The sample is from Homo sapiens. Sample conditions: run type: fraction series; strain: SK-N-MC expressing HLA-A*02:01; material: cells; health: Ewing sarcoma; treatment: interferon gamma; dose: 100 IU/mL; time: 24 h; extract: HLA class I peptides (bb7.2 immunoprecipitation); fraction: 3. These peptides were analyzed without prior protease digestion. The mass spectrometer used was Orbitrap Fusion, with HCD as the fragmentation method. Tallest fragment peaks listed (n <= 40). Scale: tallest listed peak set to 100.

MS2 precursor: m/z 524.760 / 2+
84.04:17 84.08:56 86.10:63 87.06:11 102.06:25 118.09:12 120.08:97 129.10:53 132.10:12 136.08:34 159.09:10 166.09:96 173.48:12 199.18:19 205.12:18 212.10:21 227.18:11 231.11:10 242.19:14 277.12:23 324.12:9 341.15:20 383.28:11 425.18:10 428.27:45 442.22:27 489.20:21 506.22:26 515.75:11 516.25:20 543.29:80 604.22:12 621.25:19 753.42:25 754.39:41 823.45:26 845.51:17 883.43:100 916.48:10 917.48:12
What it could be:
1. KLWDPNEF: 99%
Modifications: none
Molecular formula: C50H69N11O14
Monoisotopic mass: 1047.5025 Da
Matched intensity: 74%
Bonds covered: 5 of 7
From protein: Protein EFR3 homolog A (EFR3A, Q14156)
Location: 265-272
Species: Homo sapiens
Precursor neutral mass: 1047.505 Da
Labelled peaks: y_1+ 166.09, y_4+ 506.22, y_5+ 621.25, b_2+ 242.19, b_3+ 428.27, b_4+ 543.29, b_6+ 754.39, b_7+ 883.43, b_7++ 442.22, y_2-H2O+ 277.12, y_4-NH3+ 489.20, y_5-NH3+ 604.22, precursor-H2O++ 515.75, precursor-NH3++ 516.25, PN internal 212.10, PNE internal 341.15, imm E-H2O 84.04, imm K-NH3 84.08, imm L/I 86.10, imm N 87.06, imm E 102.06, imm F 120.08, imm W 159.09